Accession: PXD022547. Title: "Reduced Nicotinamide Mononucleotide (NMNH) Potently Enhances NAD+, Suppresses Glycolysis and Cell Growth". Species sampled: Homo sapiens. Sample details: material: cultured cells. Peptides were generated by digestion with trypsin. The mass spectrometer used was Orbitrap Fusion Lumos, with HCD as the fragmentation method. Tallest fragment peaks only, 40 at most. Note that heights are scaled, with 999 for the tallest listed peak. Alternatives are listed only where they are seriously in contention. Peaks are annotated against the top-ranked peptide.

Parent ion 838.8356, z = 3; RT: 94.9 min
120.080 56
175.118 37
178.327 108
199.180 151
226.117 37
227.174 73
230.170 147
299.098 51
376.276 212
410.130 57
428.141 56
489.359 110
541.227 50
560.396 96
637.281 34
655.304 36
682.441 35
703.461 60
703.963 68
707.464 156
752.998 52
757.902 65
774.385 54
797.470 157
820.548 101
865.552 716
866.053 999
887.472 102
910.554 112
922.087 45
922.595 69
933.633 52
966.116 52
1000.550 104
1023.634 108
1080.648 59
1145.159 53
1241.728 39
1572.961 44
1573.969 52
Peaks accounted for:
y1 376.276
y2 489.359
y3 560.396
y4 707.464
y5 820.548
y6 933.633
y8++ 703.461
y9++ 752.998
y11++ 865.552
y12++ 922.087
b2 227.174
a2 199.180
int PQ 226.117
int PQVK[TMT6plex] 682.441
int PQVK[TMT6plex]D 797.470
int PQVK[TMT6plex]DI 910.554
F immonium 120.080
cleaved tag 230.170
y8++ M+1 703.963
y11++ M+1 866.053
y12++ M+1 922.595
Proposed peptides:
1. ILEDNSIPQVK[TMT6plex]DIIFAIK[TMT6plex]	firm, 99%
Precursor mass error: -1.0 ppm
Backbone bonds with an ion: 11 of 17
Organism: Homo sapiens
Observed mass: 2513.485 Da